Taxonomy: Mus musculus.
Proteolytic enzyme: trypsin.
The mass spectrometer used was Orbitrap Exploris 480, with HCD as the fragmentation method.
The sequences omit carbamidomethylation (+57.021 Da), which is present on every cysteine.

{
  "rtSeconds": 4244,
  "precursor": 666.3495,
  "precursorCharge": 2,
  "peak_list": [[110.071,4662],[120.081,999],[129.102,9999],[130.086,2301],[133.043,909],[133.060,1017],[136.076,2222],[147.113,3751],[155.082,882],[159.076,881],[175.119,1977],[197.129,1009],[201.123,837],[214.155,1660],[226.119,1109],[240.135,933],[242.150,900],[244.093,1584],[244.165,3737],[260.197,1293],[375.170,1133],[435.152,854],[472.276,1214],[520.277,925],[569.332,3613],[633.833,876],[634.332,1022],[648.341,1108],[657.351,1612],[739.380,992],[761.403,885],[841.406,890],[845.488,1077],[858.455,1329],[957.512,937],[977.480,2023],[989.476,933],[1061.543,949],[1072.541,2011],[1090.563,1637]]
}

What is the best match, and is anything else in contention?
MKDVTEGIDVPK, high

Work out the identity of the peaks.
y1-18: 129.102
y1-17: 130.086
y1: 147.113
y2: 244.165
b3: 375.170
parent-18^2+: 657.351
y8: 858.455
y9: 957.512
b9: 989.476
y10: 1072.541

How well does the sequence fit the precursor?
Calculation gives m/z 666.3474, hence an error of +3.1 ppm.

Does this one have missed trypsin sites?
The number of missed sites is 1: after K2.

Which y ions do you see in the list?
y1, y2, y8, y9 and y10.